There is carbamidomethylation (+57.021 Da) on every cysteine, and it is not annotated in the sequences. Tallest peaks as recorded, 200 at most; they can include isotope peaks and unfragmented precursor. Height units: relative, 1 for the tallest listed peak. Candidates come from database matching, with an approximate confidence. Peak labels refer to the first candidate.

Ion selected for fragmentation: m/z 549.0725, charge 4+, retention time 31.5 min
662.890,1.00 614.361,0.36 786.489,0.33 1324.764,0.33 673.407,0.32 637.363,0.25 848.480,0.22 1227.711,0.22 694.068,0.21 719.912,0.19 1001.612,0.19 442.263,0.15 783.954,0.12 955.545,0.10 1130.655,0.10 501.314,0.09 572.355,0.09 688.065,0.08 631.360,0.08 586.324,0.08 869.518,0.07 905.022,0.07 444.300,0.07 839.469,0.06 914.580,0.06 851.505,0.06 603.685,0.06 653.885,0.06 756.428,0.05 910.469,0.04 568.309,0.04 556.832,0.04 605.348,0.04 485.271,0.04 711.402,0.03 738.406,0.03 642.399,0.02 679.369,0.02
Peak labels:
m/z 444.300: y4
m/z 572.355: y5
m/z 673.407: y6
m/z 786.489: y7
m/z 914.580: y8
m/z 1001.612: y9
m/z 501.314: y9^2
m/z 1130.655: y10
m/z 1227.711: y11
m/z 614.361: y11^2
m/z 1324.764: y12
m/z 662.890: y12^2
m/z 442.263: y12^3
m/z 719.912: y13^2
m/z 783.954: y14^2
m/z 848.480: y15^2
m/z 905.022: y16^2
m/z 603.685: y16^3
m/z 955.545: y17^2
m/z 637.363: y17^3
m/z 694.068: y19^3
m/z 869.518: b8
m/z 556.832: y10-H2O^2
m/z 605.348: y11-H2O^2
m/z 653.885: y12-H2O^2
m/z 711.402: y13-NH3^2
m/z 839.469: y15-H2O^2
m/z 851.505: b8-H2O
m/z 631.360: b12-H2O^2
Top candidate: LGITIEKNPPESKLTQLGVR
Reliability: secure
Precursor mass error: +3.7 ppm; Intensity explained: 93%; Bond coverage: 15 of 19; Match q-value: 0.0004; Order taken from the database: G2-I3, L17-R20

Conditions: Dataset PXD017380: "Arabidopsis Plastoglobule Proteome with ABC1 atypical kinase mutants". Species sampled: Arabidopsis thaliana. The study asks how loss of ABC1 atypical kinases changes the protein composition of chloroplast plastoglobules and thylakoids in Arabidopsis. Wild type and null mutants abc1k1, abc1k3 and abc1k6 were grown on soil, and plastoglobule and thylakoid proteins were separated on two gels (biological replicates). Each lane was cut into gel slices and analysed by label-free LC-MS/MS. Sample conditions: strain: Col-0; time: 2.5 weeks growth; medium: soil, 16 hour photoperiod. enzyme=trypsin. Acquisition instrument: Q Exactive.